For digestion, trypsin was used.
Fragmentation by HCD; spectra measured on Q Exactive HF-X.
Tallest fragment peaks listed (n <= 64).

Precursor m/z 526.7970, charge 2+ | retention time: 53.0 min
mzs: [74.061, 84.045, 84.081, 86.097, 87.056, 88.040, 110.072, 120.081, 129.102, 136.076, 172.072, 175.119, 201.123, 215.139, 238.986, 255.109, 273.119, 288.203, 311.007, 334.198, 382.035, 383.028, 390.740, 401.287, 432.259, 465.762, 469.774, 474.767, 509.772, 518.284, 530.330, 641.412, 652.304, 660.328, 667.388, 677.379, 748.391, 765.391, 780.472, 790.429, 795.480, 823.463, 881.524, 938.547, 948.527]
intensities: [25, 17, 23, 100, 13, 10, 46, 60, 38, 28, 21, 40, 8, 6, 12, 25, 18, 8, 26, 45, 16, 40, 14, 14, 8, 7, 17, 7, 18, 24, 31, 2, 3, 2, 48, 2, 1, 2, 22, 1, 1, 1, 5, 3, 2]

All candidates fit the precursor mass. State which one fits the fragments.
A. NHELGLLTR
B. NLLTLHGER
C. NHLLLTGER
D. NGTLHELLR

Answer: D

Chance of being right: 99%
Labelled peaks:
- 175.12: y1
- 288.20: y2
- 401.29: y3
- 530.33: y4
- 667.39: y5
- 334.20: y5(2+)
- 780.47: y6
- 390.74: y6(2+)
- 881.52: y7
- 938.55: y8
- 469.77: y8(2+)
- 172.07: b2
- 273.12: b3
- 652.30: b6
- 765.39: b7
- 432.26: y7-18(2+)
- 255.11: b3-18
- 87.06: a1
- 518.28: parent-17(2+)
- 215.14: internal TL
- 74.06: Imm-T
- 84.05: Imm-E-18
- 86.10: Imm-L/I
- 110.07: Imm-H